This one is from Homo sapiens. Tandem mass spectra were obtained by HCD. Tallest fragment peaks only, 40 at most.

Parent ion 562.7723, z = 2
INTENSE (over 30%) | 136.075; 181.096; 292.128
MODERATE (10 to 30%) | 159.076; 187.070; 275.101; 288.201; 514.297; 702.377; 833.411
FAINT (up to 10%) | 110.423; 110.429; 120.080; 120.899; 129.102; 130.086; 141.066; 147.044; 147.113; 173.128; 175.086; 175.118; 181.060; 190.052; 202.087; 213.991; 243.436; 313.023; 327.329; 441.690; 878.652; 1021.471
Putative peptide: YQMSTPEIR (99%)
Modifications: none
Molecular formula: C48H77N13O16S
Calculated mass: 1123.5332 Da
Matched intensity: 53%
Backbone bonds with an ion: 5 of 8
Source protein: Popeye domain-containing protein 3 (POPDC3, Q9HBV1)
Residues: 266-274
Protein's organism: Homo sapiens
Measured neutral mass: 1123.530 Da
Annotation: [(136.08, "immonium Y"), (175.12, "y1"), (275.10, "b2-NH3"), (288.20, "y2"), (292.13, "b2"), (514.30, "y4"), (702.38, "y6"), (833.41, "y7")]